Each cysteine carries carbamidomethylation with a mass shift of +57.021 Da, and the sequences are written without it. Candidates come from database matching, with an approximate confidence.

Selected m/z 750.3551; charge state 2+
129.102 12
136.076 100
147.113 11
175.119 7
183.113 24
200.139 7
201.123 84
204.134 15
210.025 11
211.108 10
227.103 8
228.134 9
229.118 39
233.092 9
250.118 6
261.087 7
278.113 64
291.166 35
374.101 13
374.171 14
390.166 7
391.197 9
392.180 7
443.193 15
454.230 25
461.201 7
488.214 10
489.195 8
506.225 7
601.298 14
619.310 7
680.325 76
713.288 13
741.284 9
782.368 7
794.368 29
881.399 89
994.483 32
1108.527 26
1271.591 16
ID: EVYNLSNPEYSGK
Match confidence: 0.99
Not ruled out: -
Mods: none
Precursor mass error: +1.1 ppm
Intensity explained: 86%
Bond coverage: 10 of 12
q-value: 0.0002
Precursor neutral mass: 1498.696 Da
Identified fragments: y1-H2O = 129.102, imm Y = 136.076, y1 = 147.113, NL-CO internal = 200.139, a2 = 201.123, y2 = 204.134, b2-H2O = 211.108, PE internal = 227.103, NL internal = 228.134, b2 = 229.118, YN-CO internal = 250.118, YN internal = 278.113, y3 = 291.166, b3-H2O = 374.171, PEY internal = 390.166, YNL internal = 391.197, b3 = 392.180, y4 = 454.230, b4-H2O = 488.214, b4-NH3 = 489.195, b4 = 506.225, b5-H2O = 601.298, b5 = 619.310, y6 = 680.325, y7 = 794.368, y8 = 881.399, y9 = 994.483, y10 = 1108.527, y11 = 1271.591

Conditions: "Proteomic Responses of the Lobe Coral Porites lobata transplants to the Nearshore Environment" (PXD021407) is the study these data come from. Organism: Porites lobata. Experimental condition: material: coral fragment; extract: host S9 post-mitochondrial protein fraction, tryptic digest. Protein cleavage by trypsin. Instrument: Q Exactive; fragmentation: HCD.